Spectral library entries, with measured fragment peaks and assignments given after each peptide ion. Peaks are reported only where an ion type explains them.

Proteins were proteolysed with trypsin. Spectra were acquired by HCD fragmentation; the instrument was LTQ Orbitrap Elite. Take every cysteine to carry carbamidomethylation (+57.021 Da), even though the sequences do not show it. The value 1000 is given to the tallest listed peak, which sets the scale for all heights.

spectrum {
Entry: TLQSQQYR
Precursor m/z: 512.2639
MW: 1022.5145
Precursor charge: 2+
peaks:
{101.071, 214} <Q immonium>
{136.076, 94} <Y immonium>
{175.119, 138} <y1>
{187.144, 1000} <a2>
{215.139, 135} <b2>
{216.098, 33} <internal QS>
{242.150, 31} <internal LQ>
{338.183, 84} <y2>
{344.157, 37} <internal QSQ>
{396.193, 162} <y6-H2O 2+>
{449.213, 36} <y3-NH3>
{466.241, 80} <y3>
{577.272, 31} <y4-NH3>
{594.300, 107} <y4>
{681.332, 601} <y5>
{791.386, 100} <y6-H2O>
{792.365, 217} <y6-NH3>
{809.391, 849} <y6>
{922.477, 34} <y7>
}
Estimated confidence: 99%